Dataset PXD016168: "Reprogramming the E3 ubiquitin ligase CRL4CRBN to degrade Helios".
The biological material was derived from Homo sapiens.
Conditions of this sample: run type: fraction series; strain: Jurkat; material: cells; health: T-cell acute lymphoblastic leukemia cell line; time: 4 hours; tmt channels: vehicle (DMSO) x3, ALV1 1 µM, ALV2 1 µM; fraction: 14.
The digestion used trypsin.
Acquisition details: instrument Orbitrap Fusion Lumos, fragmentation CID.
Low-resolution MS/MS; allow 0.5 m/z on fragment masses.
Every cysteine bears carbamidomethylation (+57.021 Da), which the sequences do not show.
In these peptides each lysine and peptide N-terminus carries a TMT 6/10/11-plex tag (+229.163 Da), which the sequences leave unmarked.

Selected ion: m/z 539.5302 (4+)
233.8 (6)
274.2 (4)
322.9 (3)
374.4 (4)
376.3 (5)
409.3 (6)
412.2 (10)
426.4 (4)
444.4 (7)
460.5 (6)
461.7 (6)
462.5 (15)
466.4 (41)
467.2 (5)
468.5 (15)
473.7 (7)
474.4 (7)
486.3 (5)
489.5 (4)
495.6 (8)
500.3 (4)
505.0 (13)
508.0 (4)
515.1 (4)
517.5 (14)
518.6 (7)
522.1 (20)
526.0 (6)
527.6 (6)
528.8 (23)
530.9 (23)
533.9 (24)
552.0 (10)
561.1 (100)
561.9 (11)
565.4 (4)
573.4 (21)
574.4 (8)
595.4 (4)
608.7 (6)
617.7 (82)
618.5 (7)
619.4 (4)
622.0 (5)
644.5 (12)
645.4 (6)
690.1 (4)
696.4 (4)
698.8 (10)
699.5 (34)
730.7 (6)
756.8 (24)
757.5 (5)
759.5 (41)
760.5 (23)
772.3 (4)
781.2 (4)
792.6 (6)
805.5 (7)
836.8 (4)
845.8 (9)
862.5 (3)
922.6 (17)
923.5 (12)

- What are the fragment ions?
  409.3 y3 | 595.4 y5 | 696.4 y6 | 517.5 y9^2+ | 561.1 y10^2+ | 617.7 y11^2+ | 412.2 y11^3+ | 698.8 y12^2+ | 756.8 y13^2+ | 505.0 y13^3+ | 444.4 b2 | 573.4 b3 | 644.5 b4 | 759.5 b5 | 845.8 b13^2+ | 552.0 y10-H2O^2+ | 426.4 b2-H2O | 466.4 y4 or y12^3+ | 922.6 b6 or b15^2+ | 574.4 b3 M+1 | 645.4 b4 M+1 | 760.5 b5 M+1

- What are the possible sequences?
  {"LTEADYLSSHLTEGPHR": "99%"}

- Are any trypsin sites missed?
  It has none.

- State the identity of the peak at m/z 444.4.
  What appears at m/z 444.4 is b2, namely the first 2 residues (LT), charge 1+.